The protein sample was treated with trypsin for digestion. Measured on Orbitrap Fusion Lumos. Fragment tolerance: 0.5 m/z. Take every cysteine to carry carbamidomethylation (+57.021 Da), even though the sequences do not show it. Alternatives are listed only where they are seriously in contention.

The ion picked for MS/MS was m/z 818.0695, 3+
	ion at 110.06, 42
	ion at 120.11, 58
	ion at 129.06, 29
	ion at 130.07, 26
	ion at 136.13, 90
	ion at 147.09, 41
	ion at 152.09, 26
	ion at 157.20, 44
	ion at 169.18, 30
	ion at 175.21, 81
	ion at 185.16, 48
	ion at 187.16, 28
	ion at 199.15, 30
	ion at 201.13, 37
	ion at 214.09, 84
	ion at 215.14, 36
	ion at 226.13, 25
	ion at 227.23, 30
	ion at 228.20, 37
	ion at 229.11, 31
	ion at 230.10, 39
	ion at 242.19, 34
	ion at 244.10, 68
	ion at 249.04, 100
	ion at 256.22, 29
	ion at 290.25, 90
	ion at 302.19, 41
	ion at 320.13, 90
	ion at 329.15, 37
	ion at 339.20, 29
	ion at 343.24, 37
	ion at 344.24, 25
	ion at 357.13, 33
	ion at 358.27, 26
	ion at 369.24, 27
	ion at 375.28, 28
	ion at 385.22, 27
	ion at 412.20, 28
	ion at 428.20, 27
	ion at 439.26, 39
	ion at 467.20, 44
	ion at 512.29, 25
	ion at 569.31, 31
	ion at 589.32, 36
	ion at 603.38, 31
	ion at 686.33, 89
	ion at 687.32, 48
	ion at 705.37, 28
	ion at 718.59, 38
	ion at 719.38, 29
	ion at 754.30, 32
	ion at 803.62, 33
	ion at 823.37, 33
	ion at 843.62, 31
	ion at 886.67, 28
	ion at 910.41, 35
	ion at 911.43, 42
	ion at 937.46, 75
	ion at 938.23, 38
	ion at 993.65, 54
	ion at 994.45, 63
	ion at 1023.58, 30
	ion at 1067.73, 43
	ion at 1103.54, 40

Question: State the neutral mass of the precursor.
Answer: Neutral mass = 3 × (m/z − 1.00728) = 2451.187 Da.

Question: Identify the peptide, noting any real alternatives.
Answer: TM(+15.99)AFLTSTFHYLLSHPAIDDR (0.99)

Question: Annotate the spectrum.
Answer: 110.06 (imm H), 120.11 (imm F), 136.13 (imm Y), 175.21 (y1), 249.04 (b2), 290.25 (y2), 320.13 (b3), 412.20 (y7^2), 467.20 (b4), 512.29 (y9^2), 569.31 (y10^2), 589.32 (y5), 686.33 (y6), 687.32 (y6+i), 823.37 (y7), 886.67 (y15^2), 910.41 (y8), 937.46 (y16^2), 993.65 (y17^2), 1023.58 (y9)

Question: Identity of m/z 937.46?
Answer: The peak at m/z 937.46 comes from y16^2, that is, the last 16 residues (TSTFHYLLSHPAIDDR), charge 2+.

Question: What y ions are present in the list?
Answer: y1, y2, y5, y6, y7, y8, y9, y10, y15, y16 and y17.